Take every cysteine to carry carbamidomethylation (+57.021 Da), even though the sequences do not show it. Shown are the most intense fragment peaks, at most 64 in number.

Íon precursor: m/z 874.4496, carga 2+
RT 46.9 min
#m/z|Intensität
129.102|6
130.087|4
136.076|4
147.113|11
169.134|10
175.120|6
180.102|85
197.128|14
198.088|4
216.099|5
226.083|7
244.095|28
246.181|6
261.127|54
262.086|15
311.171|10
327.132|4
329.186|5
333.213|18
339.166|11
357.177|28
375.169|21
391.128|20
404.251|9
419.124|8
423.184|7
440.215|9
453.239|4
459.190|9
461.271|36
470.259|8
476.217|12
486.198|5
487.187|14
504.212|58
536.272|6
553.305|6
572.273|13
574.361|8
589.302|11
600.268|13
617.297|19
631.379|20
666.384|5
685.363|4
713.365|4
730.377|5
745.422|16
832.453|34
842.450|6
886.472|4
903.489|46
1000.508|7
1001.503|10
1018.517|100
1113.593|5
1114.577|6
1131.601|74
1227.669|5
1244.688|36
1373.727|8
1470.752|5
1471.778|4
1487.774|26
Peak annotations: 1018.52 y11 | 1131.60 y12 | 504.21 b4 | 261.13 b2 | 903.49 y10 | 461.27 y5 | 1244.69 y13 | 832.45 y9 | 244.10 NE internal | 357.18 NEL internal | 1487.77 y15 | 375.17 b3 | 391.13 M[+15.9949]NE internal | 631.38 y7 | 617.30 b5 | 333.21 y3 | 745.42 y8 | 262.09 M[+15.9949]N internal | 487.19 b4-NH3 | 197.13 b2-CH4SO | 600.27 b5-NH3 | 476.22 a4 | 147.11 y1 | 339.17 NEL-H2O internal | 589.30 a5 | 311.17 b3-CH4SO | 440.22 b4-CH4SO | 404.25 y4 | 1373.73 y14 | 470.26 NELI internal | 574.36 y6 | 226.08 NE-H2O internal | 1000.51 y11-H2O | 129.10 y1-H2O | 1114.58 y12-NH3 | 246.18 y2 | 842.45 prec-CH4SO++ | 1113.59 y12-H2O | 666.38 b6-CH4SO | 1470.75 y15-NH3 | 1227.67 y13-NH3 | 730.38 b6 | 486.20 b4-H2O | 216.10 GAS internal | 130.09 y1-NH3 | 198.09 GAS-H2O internal | 886.47 y10-NH3
Peptide call: LM[+15.9949]NELIDASNGLGASVK, almost certain, 99%
Chemical formula: C73H126N20O27S
Theoretical neutral mass: 1746.8822 Da
Precursor error: +1.4 ppm
Bond coverage: 15 of 16
Source protein: Small ribosomal subunit protein uS7 (rpsG, Q0RRS5)
Species: Frankia alni
Observed mass: 1746.885 Da

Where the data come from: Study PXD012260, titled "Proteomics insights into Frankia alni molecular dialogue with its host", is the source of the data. Source organism: Frankia alni ACN14a. Conditions of this sample: strain: ACN14a. Digestion of the proteins employed trypsin. The mass spectrometer used for acquisition was Q Exactive.